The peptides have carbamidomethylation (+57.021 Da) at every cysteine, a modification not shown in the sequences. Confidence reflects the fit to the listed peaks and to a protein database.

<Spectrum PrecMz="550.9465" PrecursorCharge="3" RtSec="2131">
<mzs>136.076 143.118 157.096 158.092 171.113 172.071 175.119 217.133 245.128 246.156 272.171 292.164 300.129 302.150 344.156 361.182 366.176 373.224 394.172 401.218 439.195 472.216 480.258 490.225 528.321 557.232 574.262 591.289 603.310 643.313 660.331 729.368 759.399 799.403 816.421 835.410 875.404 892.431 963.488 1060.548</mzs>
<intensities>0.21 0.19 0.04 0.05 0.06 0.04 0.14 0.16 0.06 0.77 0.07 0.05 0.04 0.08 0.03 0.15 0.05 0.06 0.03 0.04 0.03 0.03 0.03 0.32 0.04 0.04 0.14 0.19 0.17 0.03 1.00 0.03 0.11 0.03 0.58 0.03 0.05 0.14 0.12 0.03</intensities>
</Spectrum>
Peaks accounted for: 660.331 y6, 246.156 y2, 816.421 y8, 490.225 y4, 136.076 immonium Y, 591.289 b5, 143.118 internal GL-CO, 603.310 y5, 217.133 internal PF-CO, 361.182 y3, 574.262 b5-NH3, 175.119 y1, 892.431 b8, 963.488 y9, 759.399 y7, 302.150 internal PFG, 245.128 internal PF, 171.113 internal GL, 875.404 b8-NH3, 292.164 b2, 158.092 y1-NH3, 157.096 internal GV, 300.129 internal GNQ, 172.071 internal GN, 401.218 internal PFGV, 472.216 y4-H2O, 344.156 y3-NH3, 1060.548 y10, 835.410 b7
Best match: YKGNQPFGVGLEDAR (prob. 0.99)
Monoisotopic mass: 1649.8162 Da
Residues the ladder does not order: Y1-K2, G3-Q5

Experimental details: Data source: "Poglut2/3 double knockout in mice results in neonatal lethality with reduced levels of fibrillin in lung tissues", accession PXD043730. The sample was obtained from Mus musculus. Protease: trypsin. Instrument: Q Exactive (fragmentation by HCD).